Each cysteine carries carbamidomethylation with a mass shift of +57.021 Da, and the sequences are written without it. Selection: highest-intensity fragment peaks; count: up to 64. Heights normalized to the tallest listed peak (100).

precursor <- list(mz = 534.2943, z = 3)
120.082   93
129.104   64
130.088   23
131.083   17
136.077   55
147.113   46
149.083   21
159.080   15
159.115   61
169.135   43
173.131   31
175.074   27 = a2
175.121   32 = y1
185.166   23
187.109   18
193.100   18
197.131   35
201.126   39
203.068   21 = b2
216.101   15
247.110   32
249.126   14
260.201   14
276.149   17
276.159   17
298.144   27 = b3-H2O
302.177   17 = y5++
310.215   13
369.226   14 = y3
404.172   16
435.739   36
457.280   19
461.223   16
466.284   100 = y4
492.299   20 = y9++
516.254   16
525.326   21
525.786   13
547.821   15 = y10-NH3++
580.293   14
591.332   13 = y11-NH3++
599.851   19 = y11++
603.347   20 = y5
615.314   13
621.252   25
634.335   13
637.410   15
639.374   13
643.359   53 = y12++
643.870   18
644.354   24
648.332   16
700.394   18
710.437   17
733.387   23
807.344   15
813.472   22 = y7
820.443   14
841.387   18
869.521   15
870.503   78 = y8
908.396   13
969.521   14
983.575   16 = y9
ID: DSISSQLGPIHPPPR
Estimated confidence: high
Alternatives: none found
PTMs: none | Chemical formula: C70H113N21O22 | Mass error: +15.1 ppm | Precursor neutral mass: 1599.861 Da | Order taken from the database: D1-S2, S5-Q6, P9-I10

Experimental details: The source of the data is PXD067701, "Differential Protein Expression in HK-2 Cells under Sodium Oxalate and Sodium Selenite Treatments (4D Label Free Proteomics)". The sample originates from Homo sapiens. Conditions of this sample: strain: HK-2; material: cells; treatment: sodium oxalate. The digest was prepared with trypsin. Fragmentation: HCD; instrument: Q Exactive.